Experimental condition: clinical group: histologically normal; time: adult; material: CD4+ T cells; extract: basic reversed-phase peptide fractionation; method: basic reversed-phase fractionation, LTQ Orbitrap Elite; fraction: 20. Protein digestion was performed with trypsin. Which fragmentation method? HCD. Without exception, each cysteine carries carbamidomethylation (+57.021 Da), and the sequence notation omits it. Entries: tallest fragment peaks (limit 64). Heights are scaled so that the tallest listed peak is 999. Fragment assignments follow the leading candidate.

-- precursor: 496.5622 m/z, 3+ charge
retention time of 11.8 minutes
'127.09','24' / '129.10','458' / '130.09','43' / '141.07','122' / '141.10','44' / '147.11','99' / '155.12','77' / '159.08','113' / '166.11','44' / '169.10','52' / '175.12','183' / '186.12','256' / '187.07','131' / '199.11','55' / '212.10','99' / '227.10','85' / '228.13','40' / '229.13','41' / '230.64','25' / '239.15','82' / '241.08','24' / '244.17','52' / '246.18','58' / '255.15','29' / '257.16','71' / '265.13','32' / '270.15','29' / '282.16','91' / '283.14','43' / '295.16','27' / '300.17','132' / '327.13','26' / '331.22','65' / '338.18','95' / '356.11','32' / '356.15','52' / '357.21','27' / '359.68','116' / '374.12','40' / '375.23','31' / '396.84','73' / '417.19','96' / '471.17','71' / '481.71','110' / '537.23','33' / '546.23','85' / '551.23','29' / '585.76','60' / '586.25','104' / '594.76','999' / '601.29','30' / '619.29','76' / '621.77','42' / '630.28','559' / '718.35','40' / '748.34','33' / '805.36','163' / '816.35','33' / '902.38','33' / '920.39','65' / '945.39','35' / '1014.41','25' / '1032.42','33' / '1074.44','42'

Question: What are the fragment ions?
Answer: 175.12 = y1; 331.22 = y2; 166.11 = y2^2; 230.64 = y3^2; 295.16 = y4^2; 718.35 = y5; 359.68 = y5^2; 417.19 = y6^2; 481.71 = y7^2; 546.23 = y8^2; 594.76 = y9^2; 396.84 = y9^3; 630.28 = y10^2; 229.13 = b2; 300.17 = b3; 816.35 = y6-NH3; 945.39 = y7-NH3; 1074.44 = y8-NH3; 537.23 = y8-H2O^2; 585.76 = y9-H2O^2; 586.25 = y9-NH3^2; 621.77 = y10-NH3^2; 212.10 = b2-NH3; 282.16 = b3-H2O; 283.14 = b3-NH3; 141.10 = AP-CO internal; 169.10 = AP internal; 199.11 = PE-CO internal; 227.10 = PE internal; 356.11 = EED-H2O internal; 356.15 = PEE internal; 374.12 = EED internal; 471.17 = PEED internal

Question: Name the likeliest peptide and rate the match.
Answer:
* [+43.0058]-GKAPEEDEEERR (0.99)